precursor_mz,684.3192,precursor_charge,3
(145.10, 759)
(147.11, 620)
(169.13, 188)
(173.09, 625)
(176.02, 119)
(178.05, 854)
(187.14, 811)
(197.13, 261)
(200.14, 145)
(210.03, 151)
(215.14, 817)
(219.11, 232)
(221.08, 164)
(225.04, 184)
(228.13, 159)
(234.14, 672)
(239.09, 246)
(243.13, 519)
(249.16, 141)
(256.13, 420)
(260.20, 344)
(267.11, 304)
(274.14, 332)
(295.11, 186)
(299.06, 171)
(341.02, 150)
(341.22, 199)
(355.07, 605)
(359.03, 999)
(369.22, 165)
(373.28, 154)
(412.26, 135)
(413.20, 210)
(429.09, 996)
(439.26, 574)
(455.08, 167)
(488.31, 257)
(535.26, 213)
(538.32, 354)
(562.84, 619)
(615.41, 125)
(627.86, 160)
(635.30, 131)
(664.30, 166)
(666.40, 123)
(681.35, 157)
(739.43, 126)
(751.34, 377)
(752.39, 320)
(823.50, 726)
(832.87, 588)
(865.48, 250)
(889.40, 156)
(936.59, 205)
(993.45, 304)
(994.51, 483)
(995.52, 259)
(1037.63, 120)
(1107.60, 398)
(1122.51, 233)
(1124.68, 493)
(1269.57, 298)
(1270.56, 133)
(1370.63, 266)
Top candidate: TATIYMTFENSKEWN[Deamidated]SK - high
Modifications: deamidation on N15; Elemental formula: C91H135N21O31S; Calculated monoisotopic mass: 2049.9354 Da; Error: +0.2 ppm; Matched intensity: 29%; Bonds covered: 12 of 16; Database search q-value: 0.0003; Organism: Bacillus atrophaeus; Measured neutral mass: 2049.936 Da; Order taken from the database: T1-A2, N10-K12, W14-N15
Peak identities:
mz,ion
145.10,a2
234.14,y2
173.09,b2
147.11,y1
832.87,y13^2+
256.13,b3-H2O
751.34,y12^2+
274.14,b3
993.45,y8
1269.57,y10
1370.63,y11
1122.51,y9
535.26,y4
664.30,y5
369.22,b4-H2O
889.40,y14^2+
635.30,y10^2+

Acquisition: Sample from Bacillus atrophaeus ATCC 9372. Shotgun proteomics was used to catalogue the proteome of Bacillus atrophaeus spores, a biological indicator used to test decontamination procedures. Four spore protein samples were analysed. The sample: strain: ATCC 9372; material: spores; extract: SDS-PAGE single band, trypsin digest. Protein cleavage by trypsin. The instrument was Q Exactive HF.